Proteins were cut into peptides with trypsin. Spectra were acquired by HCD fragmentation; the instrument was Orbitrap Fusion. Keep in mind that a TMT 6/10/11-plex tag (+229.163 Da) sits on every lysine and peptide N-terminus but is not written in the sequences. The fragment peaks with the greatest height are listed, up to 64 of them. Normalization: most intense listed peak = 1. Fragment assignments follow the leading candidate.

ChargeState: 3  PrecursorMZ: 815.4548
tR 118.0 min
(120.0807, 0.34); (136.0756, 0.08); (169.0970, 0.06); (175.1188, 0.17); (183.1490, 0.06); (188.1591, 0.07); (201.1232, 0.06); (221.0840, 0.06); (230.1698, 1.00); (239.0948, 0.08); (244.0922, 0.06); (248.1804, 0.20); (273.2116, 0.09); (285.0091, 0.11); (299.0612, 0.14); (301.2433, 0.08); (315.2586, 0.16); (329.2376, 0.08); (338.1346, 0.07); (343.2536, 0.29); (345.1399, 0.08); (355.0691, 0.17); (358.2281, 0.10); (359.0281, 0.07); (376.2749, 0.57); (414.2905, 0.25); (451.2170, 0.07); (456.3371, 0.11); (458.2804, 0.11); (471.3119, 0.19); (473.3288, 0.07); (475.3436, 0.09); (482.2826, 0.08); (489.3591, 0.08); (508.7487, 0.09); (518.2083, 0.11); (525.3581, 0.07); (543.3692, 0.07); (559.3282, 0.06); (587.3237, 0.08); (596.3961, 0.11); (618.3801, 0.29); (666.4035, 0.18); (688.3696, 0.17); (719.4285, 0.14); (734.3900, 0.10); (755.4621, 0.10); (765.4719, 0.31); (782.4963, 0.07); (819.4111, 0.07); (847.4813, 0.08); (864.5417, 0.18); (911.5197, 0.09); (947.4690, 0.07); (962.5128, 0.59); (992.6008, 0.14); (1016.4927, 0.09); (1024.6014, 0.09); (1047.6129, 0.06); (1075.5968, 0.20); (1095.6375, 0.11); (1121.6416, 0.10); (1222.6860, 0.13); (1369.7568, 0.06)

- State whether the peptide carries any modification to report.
  No.

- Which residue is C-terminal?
  Arginine [R].

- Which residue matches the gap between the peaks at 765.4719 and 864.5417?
  The spacing of 99.0698 matches valine (V), whose residue mass is 99.0684.

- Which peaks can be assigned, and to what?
  y1 +R at 175.1188, y4 +HAV at 482.2826, y6 +AL at 666.4035, y7 +V at 765.4719, y8 +V at 864.5417, y9 +Q at 992.6008, y10 +E at 1121.6416, y12 +FT at 1369.7568, b1 +Q at 358.2281, b2 +L at 471.3119, b3 +F at 618.3801, b4 +T at 719.4285, b5 +Q at 847.4813, b6 +D at 962.5128, b7 +L at 1075.5968, TQD internal at 345.1399, immonium F at 120.0807, tag ion at 230.1698

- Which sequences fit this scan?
  QLFTQDLFTEQVVALHAVR
Assignment confidence: very strong

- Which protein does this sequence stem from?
  Integrator complex subunit 2 (IntS2, Q9VX31), residues 468 to 486.

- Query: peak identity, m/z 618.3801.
  The ion observed at m/z 618.3801 is b3. It represents the first 3 residues (QLF), charge 1+.

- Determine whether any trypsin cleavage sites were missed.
  No site was missed.

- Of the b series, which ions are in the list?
  b1, b2, b3, b4, b5, b6 and b7.